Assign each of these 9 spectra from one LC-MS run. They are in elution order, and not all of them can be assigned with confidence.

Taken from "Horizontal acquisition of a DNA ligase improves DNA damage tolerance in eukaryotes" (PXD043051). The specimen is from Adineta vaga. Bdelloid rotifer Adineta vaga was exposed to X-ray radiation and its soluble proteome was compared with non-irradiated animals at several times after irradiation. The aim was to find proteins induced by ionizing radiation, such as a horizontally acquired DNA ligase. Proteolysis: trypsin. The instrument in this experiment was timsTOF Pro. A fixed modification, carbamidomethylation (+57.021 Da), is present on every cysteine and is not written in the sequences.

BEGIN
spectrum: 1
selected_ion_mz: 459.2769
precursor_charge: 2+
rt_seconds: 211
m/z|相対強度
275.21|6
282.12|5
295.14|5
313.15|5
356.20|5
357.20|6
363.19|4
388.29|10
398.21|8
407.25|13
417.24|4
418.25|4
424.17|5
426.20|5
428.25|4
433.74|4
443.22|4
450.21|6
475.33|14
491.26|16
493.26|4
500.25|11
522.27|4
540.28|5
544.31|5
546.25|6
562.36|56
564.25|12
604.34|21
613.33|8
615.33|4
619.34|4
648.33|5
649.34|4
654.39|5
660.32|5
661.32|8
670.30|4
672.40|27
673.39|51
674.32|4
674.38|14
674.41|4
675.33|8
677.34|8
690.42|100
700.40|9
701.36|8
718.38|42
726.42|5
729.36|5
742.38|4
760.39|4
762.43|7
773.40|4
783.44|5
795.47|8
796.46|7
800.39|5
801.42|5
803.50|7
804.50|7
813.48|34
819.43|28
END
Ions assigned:
275.21 y2
388.29 y3
475.33 y4
562.36 y5
690.42 y6
803.50 y7
356.20 b3
443.22 b4
672.40 y6-H2O
673.39 y6-NH3
426.20 b4-NH3
Best candidate: NLQSSLKK
Confidence: fairly confident
Mods: none
Calculated monoisotopic mass: 916.5342 Da
Precursor mass error: +5.5 ppm
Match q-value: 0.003

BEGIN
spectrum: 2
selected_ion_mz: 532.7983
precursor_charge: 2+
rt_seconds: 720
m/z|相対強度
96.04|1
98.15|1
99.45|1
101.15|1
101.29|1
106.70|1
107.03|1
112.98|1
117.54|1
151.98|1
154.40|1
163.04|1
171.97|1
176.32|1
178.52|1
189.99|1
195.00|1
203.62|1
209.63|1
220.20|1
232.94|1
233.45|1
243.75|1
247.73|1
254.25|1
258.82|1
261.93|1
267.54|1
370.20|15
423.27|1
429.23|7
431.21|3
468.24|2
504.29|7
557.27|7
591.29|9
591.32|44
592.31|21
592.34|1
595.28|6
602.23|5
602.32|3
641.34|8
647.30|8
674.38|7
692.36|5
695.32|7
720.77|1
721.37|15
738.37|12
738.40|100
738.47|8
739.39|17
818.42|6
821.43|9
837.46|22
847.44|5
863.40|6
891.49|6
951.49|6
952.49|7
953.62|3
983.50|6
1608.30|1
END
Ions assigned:
504.29 y4
591.32 y5
738.40 y6
837.46 y7
951.49 y8
721.37 y6-NH3
Best candidate: INVFSSNKR
Confidence: leaning

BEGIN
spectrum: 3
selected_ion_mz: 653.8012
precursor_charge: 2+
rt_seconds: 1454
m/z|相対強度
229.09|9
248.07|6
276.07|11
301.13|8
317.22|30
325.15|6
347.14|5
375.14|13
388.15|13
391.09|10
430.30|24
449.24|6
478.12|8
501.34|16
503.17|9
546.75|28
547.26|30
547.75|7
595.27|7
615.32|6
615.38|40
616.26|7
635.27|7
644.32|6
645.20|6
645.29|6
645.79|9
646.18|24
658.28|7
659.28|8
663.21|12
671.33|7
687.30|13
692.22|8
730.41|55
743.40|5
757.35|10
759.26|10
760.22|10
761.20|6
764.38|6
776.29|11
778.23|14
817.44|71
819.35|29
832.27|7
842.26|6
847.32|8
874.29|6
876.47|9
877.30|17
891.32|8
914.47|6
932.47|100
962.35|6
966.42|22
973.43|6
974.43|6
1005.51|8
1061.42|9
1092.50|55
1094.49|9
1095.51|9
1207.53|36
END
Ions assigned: none
Best candidate: unassigned

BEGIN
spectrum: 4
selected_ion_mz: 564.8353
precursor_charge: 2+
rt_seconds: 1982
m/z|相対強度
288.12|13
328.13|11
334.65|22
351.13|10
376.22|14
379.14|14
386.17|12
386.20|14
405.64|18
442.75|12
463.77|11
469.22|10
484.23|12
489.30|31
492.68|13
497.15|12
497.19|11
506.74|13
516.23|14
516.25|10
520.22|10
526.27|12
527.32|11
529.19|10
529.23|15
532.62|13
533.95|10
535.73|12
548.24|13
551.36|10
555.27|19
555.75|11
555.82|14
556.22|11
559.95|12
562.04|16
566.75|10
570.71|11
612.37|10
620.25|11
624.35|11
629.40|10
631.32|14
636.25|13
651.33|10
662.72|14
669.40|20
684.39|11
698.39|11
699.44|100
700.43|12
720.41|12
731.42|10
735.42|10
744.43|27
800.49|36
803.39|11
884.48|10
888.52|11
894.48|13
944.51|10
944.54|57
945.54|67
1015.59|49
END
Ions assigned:
376.22 y4
489.30 y5
699.44 y7
800.49 y8
944.54 y10
1015.59 y11
463.77 y10-H2O 2+
945.54 y10 M+1
Best candidate: IAGSTPLIGATK
Confidence: leaning
Alternative assignments: LAGSTPLIGATK - doubtful

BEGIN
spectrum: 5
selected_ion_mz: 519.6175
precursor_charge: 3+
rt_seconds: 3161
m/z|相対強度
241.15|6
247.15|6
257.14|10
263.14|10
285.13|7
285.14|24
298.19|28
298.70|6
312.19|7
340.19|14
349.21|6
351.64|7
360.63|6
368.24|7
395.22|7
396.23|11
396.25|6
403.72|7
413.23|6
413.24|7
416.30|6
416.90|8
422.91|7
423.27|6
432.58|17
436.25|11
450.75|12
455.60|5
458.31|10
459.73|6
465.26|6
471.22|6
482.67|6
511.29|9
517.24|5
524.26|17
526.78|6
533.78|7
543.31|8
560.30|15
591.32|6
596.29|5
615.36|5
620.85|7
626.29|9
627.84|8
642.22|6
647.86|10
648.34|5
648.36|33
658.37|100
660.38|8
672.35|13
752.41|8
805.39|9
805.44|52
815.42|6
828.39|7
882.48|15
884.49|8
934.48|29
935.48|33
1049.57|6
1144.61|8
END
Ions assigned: none
Best candidate: unassigned

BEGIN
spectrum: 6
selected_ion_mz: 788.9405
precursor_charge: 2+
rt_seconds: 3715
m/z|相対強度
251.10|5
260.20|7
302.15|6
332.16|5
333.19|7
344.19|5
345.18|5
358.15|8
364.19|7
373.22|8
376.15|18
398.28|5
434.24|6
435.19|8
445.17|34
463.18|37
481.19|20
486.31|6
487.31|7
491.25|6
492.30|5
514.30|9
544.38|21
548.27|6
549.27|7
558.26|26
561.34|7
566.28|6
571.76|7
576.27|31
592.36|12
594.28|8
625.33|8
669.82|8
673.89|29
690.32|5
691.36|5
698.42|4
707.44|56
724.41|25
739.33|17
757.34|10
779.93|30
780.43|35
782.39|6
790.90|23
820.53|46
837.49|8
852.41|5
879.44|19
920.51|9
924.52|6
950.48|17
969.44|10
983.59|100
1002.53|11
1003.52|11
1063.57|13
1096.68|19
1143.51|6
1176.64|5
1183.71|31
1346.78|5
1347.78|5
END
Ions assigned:
879.44 y9
950.48 y10
1063.57 y11
1176.64 y12
302.15 b3
514.30 b5
698.42 b7
486.31 a5
779.93 precursor-H2O 2+
780.43 precursor-NH3 2+
Best candidate: GPFVIIAGTTASDVTK
Confidence: leaning

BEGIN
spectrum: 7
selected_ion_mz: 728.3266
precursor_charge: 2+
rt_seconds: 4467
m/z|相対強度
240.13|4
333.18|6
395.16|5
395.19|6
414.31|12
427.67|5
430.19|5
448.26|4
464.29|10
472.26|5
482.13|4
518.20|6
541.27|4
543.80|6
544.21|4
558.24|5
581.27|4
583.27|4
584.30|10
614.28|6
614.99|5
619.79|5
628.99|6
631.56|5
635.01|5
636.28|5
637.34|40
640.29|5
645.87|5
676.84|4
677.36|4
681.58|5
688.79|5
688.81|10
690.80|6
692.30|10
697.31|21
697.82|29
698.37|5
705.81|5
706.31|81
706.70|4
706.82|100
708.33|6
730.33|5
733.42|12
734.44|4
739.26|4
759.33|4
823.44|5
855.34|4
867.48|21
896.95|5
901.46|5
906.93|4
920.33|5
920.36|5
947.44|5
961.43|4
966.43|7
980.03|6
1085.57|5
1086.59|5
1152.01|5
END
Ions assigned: none
Best candidate: no confident match

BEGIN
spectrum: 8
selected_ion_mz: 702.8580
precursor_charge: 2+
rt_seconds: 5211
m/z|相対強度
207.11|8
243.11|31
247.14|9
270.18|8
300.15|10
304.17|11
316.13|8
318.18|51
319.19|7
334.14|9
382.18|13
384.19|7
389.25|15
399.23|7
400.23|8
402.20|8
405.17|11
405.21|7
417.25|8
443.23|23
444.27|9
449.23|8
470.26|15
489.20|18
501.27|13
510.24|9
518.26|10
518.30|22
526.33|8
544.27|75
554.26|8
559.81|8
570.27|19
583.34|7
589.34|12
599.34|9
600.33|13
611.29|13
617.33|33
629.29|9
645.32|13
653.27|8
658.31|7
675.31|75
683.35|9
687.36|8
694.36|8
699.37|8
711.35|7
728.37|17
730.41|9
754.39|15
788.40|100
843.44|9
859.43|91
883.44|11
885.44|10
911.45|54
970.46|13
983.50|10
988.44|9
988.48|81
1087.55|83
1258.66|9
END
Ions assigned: none
Best candidate: unassigned

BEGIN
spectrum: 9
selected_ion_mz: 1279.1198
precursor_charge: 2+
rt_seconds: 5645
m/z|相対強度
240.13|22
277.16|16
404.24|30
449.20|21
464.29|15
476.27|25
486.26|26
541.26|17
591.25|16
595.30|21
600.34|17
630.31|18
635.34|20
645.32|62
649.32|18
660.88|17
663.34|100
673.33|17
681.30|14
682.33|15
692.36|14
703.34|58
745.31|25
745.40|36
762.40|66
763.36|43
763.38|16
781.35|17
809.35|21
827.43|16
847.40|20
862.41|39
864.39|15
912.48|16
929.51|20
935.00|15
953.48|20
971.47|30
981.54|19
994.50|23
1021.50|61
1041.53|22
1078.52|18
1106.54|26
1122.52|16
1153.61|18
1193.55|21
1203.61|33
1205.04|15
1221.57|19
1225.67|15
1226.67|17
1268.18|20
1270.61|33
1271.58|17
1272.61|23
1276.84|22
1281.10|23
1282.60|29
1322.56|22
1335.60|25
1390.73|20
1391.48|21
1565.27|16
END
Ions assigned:
404.24 y3
763.36 y6
862.41 y7
1106.54 y9
1221.57 y10
1335.60 y11
1193.55 y20 2+
449.20 b4
663.34 b6
762.40 b7
1021.50 b9
645.32 b6-H2O
1203.61 b11-H2O
635.34 a6
Best candidate: LGYDTIVCVTVNDPFVCQAWAK selected as M+1
Confidence: fairly confident
Mods: only the fixed ones
Calculated monoisotopic mass: 2555.2189 Da